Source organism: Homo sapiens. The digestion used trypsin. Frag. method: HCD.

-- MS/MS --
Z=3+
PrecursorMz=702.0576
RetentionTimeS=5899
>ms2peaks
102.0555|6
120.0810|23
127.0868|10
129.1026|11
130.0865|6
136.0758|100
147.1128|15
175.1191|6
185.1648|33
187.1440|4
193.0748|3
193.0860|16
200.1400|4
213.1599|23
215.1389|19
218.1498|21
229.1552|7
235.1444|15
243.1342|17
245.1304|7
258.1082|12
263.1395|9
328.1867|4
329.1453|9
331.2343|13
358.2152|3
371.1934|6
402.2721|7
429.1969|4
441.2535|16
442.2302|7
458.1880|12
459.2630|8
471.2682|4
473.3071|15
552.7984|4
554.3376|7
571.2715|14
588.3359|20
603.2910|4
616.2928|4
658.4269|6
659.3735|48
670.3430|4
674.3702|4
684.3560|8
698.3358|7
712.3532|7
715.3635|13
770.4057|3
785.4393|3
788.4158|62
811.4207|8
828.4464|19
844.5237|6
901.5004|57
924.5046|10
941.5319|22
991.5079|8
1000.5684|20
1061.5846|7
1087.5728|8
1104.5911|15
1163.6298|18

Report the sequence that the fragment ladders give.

The precursor is at m/z 702.0576, its charge is 3+, and its neutral mass is 2103.151 Da.

y series, read from the C-terminus, beginning at water plus a proton (19.018):
y1 147.1128: +128.0950 = K
y2 218.1498: +71.0370 = A
y3 331.2343: +113.0845 = L/I
y4 402.2721: +71.0378 = A
y5 473.3071: +71.0350 = A
y6 588.3359: +115.0288 = D
y7 659.3735: +71.0376 = A
y8 788.4158: +129.0423 = E
y9 901.5004: +113.0846 = L/I
y10 1000.5684: +99.0680 = V
y11 1163.6298: +163.0614 = Y
The whole peptide (MH+) lies 940.53 above the last y ion, matching a gap that this step does not resolve

The b ions, taken from the N-terminus, build up from a proton (1.007):
b 371.1934: +370.1861 = a gap that this step does not resolve
b 715.3635: +344.1701 = a gap that this step does not resolve
b 828.4464: +113.0829 = L/I
b 941.5319: +113.0855 = L/I
b 1104.5911: +163.0592 = Y

Putting the steps together: <370.1861><344.1701>LLYVLEADAALAK. This is not a full sequence. Any L could be I.

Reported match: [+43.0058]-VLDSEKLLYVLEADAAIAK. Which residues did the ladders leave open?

370.1861 = [+43.0058]-VLD (calculated 370.185)
344.1701 = SEK (calculated 344.170)
Peptide mass: 2103.146 Da (calculated).

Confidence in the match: probable, 95%
Marked peaks: 147.1128 (y1 +K) | 218.1498 (y2 +A) | 331.2343 (y3 +I) | 402.2721 (y4 +A) | 473.3071 (y5 +A) | 588.3359 (y6 +D) | 659.3735 (y7 +A) | 788.4158 (y8 +E) | 901.5004 (y9 +L) | 1000.5684 (y10 +V) | 1163.6298 (y11 +Y) | 371.1934 (b3 +[+43.0058]-VLD) | 715.3635 (b6 +SEK) | 828.4464 (b7 +L) | 941.5319 (b8 +L) | 471.2682 (b8^2) | 1104.5911 (b9 +Y) | 552.7984 (b9^2) | 129.1026 (y1-18) | 130.0865 (y1-17) | 200.1400 (y2-18) | 770.4057 (y8-18) | 698.3358 (b6-17) | 811.4207 (b7-17) | 924.5046 (b8-17) | 1087.5728 (b9-17) | 185.1648 (internal VL-28) | 213.1599 (internal VL) | 215.1389 (internal LE-28) | 235.1444 (internal YV-28) | 243.1342 (internal LE) | 258.1082 (internal ADA) | 263.1395 (internal YV) | 329.1453 (internal ADAA) | 429.1969 (internal LEAD) | 102.0555 (imm E) | 136.0758 (imm Y)